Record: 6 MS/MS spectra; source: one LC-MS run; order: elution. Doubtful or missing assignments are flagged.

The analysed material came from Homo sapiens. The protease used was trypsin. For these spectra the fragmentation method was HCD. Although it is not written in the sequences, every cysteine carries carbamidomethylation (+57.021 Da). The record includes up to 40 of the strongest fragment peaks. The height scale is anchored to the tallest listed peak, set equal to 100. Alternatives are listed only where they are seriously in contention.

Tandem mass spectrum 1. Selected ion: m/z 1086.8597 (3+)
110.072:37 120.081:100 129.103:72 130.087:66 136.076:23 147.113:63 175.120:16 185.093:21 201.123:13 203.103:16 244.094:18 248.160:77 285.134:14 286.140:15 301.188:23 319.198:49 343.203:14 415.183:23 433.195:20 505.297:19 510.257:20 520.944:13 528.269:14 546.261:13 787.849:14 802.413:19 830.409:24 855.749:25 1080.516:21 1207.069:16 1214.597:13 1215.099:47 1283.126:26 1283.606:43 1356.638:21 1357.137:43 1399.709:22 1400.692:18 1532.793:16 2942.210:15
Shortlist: {"TTTELFHSNEESGFFNELEALRAESVATK isolated at M+1": "fairly high"}
Peaks accounted for:
110.072 37 imm H
120.081 100 imm F
129.103 72 y1-H2O
130.087 66 y1-NH3
136.076 23 unassigned
147.113 63 y1
175.120 16 unassigned
185.093 21 b2-H2O
201.123 13 y4-NH3++
203.103 16 b2
244.094 18 internal NE
248.160 77 y2
285.134 14 internal FH
286.140 15 b3-H2O
301.188 23 y3-H2O
319.198 49 y3
343.203 14 unassigned
415.183 23 b4-H2O
433.195 20 b4
505.297 19 y5
510.257 20 unassigned
520.944 13 unassigned
528.269 14 b5-H2O
546.261 13 unassigned
787.849 14 unassigned
802.413 19 a7
830.409 24 b7
855.749 25 unassigned
1080.516 21 precursor-H2O+++
1207.069 16 unassigned
1214.597 13 y22++
1215.099 47 y22++ isotope
1283.126 26 y23++
1283.606 43 unassigned
1356.638 21 y24++
1357.137 43 y24++ isotope
1399.709 22 unassigned
1400.692 18 unassigned
1532.793 16 unassigned
2942.210 15 unassigned

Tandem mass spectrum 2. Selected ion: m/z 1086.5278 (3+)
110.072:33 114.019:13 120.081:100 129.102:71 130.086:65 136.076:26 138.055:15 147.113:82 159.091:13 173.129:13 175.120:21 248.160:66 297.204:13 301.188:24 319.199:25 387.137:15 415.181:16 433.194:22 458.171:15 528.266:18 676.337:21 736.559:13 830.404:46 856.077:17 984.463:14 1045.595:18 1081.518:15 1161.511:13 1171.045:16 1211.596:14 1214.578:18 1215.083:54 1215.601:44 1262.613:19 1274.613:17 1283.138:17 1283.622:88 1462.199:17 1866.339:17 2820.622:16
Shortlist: {"TTTELFHSNEESGFFNELEALRAESVATK": "fairly high"}
Peaks accounted for:
110.072 33 imm H
114.019 13 unassigned
120.081 100 imm F
129.102 71 y1-H2O
130.086 65 y1-NH3
136.076 26 unassigned
138.055 15 unassigned
147.113 82 y1
159.091 13 unassigned
173.129 13 unassigned
175.120 21 unassigned
248.160 66 y2
297.204 13 unassigned
301.188 24 y3-H2O
319.199 25 y3
387.137 15 unassigned
415.181 16 b4-H2O
433.194 22 b4
458.171 15 unassigned
528.266 18 b5-H2O
676.337 21 unassigned
736.559 13 unassigned
830.404 46 b7
856.077 17 unassigned
984.463 14 unassigned
1045.595 18 y10
1081.518 15 unassigned
1161.511 13 unassigned
1171.045 16 unassigned
1211.596 14 unassigned
1214.578 18 y22++
1215.083 54 unassigned
1215.601 44 unassigned
1262.613 19 unassigned
1274.613 17 y23-NH3++
1283.138 17 y23++
1283.622 88 unassigned
1462.199 17 unassigned
1866.339 17 unassigned
2820.622 16 unassigned

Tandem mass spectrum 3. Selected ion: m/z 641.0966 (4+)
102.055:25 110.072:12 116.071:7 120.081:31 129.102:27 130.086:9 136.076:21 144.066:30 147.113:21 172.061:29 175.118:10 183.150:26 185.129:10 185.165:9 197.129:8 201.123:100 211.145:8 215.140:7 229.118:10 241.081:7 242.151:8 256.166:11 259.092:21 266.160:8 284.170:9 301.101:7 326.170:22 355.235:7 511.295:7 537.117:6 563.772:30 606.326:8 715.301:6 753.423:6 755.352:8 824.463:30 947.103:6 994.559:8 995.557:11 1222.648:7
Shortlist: {"DLPLDSENVQKDLVGLAIENLHK isolated at M+1": "fairly high"}
Peaks accounted for:
102.055 25 imm E
110.072 12 imm H
116.071 7 unassigned
120.081 31 unassigned
129.102 27 y1-H2O
130.086 9 y1-NH3
136.076 21 unassigned
144.066 30 unassigned
147.113 21 y1
172.061 29 unassigned
175.118 10 unassigned
183.150 26 unassigned
185.129 10 unassigned
185.165 9 unassigned
197.129 8 unassigned
201.123 100 a2
211.145 8 unassigned
215.140 7 unassigned
229.118 10 b2
241.081 7 unassigned
242.151 8 internal GLA
256.166 11 unassigned
259.092 21 unassigned
266.160 8 y2-H2O
284.170 9 y2
301.101 7 unassigned
326.170 22 b3
355.235 7 internal GLAI
511.295 7 y4
537.117 6 unassigned
563.772 30 unassigned
606.326 8 unassigned
715.301 6 unassigned
753.423 6 y6
755.352 8 unassigned
824.463 30 y7
947.103 6 unassigned
994.559 8 y9
995.557 11 y9 isotope
1222.648 7 unassigned

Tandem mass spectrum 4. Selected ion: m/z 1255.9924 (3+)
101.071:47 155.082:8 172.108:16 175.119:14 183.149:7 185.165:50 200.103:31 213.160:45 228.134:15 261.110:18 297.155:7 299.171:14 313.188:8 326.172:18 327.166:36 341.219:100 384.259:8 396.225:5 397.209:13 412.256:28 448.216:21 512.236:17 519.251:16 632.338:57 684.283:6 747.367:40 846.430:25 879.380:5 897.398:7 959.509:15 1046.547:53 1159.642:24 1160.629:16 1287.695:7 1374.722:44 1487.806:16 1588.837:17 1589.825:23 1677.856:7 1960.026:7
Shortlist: {"LVQAPLDADGDNVLQEKEQITISQLSLVDLAGSER isolated at M+1": "medium", "LVQAPLDADGDNVLQEKEQ[+0.9840]ITISQLSLVDLAGSER": "very low"}
Either deamidation, or the instrument picked a heavier isotope.
Peaks accounted for (first sequence):
101.071 47 imm Q
155.082 8 unassigned
172.108 16 internal QA-CO
175.119 14 y1
183.149 7 unassigned
185.165 50 a2
200.103 31 internal QA
213.160 45 b2
228.134 15 internal VQ
261.110 18 unassigned
297.155 7 internal QAP
299.171 14 internal VQA
313.188 8 unassigned
326.172 18 internal PLD
327.166 36 unassigned
341.219 100 b3
384.259 8 a4
396.225 5 internal VQAP
397.209 13 internal APLD
412.256 28 b4
448.216 21 y4
512.236 17 internal PLDAD
519.251 16 y5
632.338 57 y6
684.283 6 unassigned
747.367 40 y7
846.430 25 y8
879.380 5 unassigned
897.398 7 unassigned
959.509 15 y9
1046.547 53 y10
1159.642 24 y11
1160.629 16 unassigned
1287.695 7 y12
1374.722 44 y13
1487.806 16 y14
1588.837 17 y15
1589.825 23 unassigned
1677.856 7 unassigned
1960.026 7 unassigned

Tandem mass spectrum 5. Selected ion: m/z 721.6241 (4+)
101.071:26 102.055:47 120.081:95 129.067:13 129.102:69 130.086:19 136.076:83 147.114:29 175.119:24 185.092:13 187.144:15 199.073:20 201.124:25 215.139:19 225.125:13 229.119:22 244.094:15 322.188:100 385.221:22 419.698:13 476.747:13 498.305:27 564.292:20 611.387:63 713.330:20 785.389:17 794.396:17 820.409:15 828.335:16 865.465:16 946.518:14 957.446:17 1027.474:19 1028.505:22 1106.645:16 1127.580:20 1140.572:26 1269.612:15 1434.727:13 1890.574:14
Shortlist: {"RVEILSEGNEVQFIQLAKDFEDFR isolated at M+1": "fairly high"}
Peaks accounted for:
101.071 26 imm Q
102.055 47 imm E
120.081 95 b2-NH3++
129.067 13 unassigned
129.102 69 unassigned
130.086 19 unassigned
136.076 83 unassigned
147.114 29 unassigned
175.119 24 y1
185.092 13 unassigned
187.144 15 unassigned
199.073 20 unassigned
201.124 25 internal LS
215.139 19 unassigned
225.125 13 unassigned
229.119 22 internal VE
244.094 15 internal NE
322.188 100 y2
385.221 22 b3
419.698 13 unassigned
476.747 13 unassigned
498.305 27 b4
564.292 20 b10++
611.387 63 b5
713.330 20 y5
785.389 17 unassigned
794.396 17 unassigned
820.409 15 y13-NH3++
828.335 16 unassigned
865.465 16 unassigned
946.518 14 unassigned
957.446 17 unassigned
1027.474 19 y8
1028.505 22 y17++
1106.645 16 unassigned
1127.580 20 b10
1140.572 26 y9
1269.612 15 unassigned
1434.727 13 unassigned
1890.574 14 unassigned

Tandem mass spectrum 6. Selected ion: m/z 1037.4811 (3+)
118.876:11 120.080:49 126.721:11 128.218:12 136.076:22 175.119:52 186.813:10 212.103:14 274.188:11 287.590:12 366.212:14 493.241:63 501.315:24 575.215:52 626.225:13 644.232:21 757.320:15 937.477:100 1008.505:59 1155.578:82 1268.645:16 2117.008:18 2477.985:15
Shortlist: {"[+42.0106]-AEPPQCTSLAWSADGQTLFAGYTDNLVR": "fairly high"}
Peaks accounted for:
118.876 11 unassigned
120.080 49 imm F
126.721 11 unassigned
128.218 12 unassigned
136.076 22 imm Y
175.119 52 y1
186.813 10 unassigned
212.103 14 unassigned
274.188 11 y2
287.590 12 unassigned
366.212 14 unassigned
493.241 63 unassigned
501.315 24 y4
575.215 52 unassigned
626.225 13 unassigned
644.232 21 unassigned
757.320 15 unassigned
937.477 100 y8
1008.505 59 y9
1155.578 82 y10
1268.645 16 y11
2117.008 18 unassigned
2477.985 15 unassigned